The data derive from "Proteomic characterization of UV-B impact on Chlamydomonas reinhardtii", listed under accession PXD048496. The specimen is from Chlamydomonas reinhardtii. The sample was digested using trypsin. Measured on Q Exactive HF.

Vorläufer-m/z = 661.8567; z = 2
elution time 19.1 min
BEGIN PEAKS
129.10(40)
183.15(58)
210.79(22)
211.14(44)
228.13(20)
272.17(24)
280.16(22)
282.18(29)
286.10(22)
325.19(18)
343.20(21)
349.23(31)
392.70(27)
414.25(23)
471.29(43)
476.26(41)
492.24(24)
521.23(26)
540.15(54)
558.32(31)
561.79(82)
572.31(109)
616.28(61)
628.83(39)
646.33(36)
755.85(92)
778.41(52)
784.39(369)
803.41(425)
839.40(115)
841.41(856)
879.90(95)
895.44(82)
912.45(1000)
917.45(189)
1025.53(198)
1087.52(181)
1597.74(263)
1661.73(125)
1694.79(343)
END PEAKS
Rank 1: LSPLAGPDSAAAPR (secure)
PTMs: none; Molecular formula: C57H95N17O19; Bonds covered: 8 of 13; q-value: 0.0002; From protein: U3 small nucleolar RNA-associated protein 15 C-terminal domain-containing protein (CHLRE_03g196850v5, A0A2K3DYQ4); Residues: 264-277; Taxon: Chlamydomonas reinhardtii; Stretches of unproven order: L1-S2, P7-D8, S9-A10, P13-R14
Fragment matches:
272.17	y2
414.25	y4
572.31	y6
784.39	y8
392.70	y8++
841.41	y9
912.45	y10
1025.53	y11
561.79	y12++
280.16	b3-H2O
183.15	int PL-CO
211.14	int PL
282.18	int PLA
Another precursor seems to contribute: AVSM[Oxidation]NPTEGLMR, charge 2, m/z 661.31; its peaks: y4 476.26, b6 616.28, y7 803.41, y8 917.45